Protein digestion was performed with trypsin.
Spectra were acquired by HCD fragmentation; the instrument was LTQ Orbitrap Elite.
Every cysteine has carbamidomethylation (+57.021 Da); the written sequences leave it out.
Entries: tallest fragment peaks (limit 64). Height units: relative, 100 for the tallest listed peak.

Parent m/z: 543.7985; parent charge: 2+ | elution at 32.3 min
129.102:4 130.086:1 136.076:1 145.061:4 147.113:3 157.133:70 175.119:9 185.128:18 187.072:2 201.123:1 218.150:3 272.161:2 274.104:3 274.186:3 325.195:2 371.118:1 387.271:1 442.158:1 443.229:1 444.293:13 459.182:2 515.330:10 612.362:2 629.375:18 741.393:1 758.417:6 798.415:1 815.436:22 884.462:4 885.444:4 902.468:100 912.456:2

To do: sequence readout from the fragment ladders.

The precursor is at m/z 543.7985, its charge is 2+, and its neutral mass is 1085.582 Da.

Take water plus a proton (19.018) as the start and read the y series from the C-terminus:
y1 175.119: +156.101 = R
y2 274.186: +99.067 = V
y3 387.271: +113.085 = L/I
y4 444.293: +57.022 = G
y5 515.330: +71.037 = A
y6 629.375: +114.045 = N
y7 758.417: +129.042 = E
y8 815.436: +57.019 = G
y9 902.468: +87.032 = S
Whole peptide (MH+) minus the last y ion: 184.12 = perhaps A + L/I (order unknown)

From the N-terminus, the b series, with one proton (1.007) as its origin:
b2 185.128: +184.121 = perhaps A + L/I (order unknown)
b3 272.161: +87.033 = S

The steps fix [184.121 Da]SGENAGLVR, where a mass stands for residues that they leave open. Leu and Ile weigh the same, so both are written L.

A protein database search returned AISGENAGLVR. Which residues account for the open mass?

AI accounts for the 184.121 gap (calc. 184.121).
The peptide's calculated mass is 1085.583 Da.

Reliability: almost certain
Assignments: 145.061 is internal-SG, 157.133 is a2, 175.119 is y1, 185.128 is b2, 187.072 is internal-GE, 201.123 is internal-IS, 272.161 is b3, 274.104 is internal-SGE, 274.186 is y2, 387.271 is y3, 443.229 is y9-NH3(2+), 444.293 is y4, 515.330 is y5, 629.375 is y6, 741.393 is y7-NH3, 758.417 is y7, 798.415 is y8-NH3, 815.436 is y8, 884.462 is y9-H2O, 885.444 is y9-NH3, 902.468 is y9